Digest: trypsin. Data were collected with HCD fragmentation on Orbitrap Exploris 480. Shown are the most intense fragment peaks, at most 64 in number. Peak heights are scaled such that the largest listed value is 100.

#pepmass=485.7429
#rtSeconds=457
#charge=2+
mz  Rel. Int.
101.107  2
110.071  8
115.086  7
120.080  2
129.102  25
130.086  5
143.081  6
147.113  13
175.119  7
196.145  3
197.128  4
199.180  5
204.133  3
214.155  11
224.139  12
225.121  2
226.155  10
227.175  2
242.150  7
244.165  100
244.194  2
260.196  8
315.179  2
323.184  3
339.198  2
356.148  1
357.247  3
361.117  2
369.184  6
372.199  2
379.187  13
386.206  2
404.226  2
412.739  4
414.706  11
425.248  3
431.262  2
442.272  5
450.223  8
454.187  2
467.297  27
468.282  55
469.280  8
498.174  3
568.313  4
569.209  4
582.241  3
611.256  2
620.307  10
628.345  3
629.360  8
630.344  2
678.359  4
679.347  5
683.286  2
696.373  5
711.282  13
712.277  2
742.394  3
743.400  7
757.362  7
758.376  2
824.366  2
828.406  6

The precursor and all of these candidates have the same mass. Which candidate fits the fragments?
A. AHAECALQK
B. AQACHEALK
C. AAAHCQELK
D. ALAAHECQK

C fits best. b and y ions that find a matching peak: 3 for A, 6 for B, 14 for C and 3 for D.

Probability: 0.99
Matched peaks: imm(K) (101.107), imm(H) (110.071), a2+ (115.086), y1-H2O+ (129.102), y1-NH3+ (130.086), b2+ (143.081), y1+ (147.113), y2+ (260.196), b7++ (356.148), int(CQE) (361.117), y6++ (379.187), y7++ (414.706), y8++ (450.223), b5+ (454.187), int(HCQE) (498.174), b6+ (582.241), y5+ (620.307), b7+ (711.282), y6+ (757.362), b8+ (824.366), y7+ (828.406)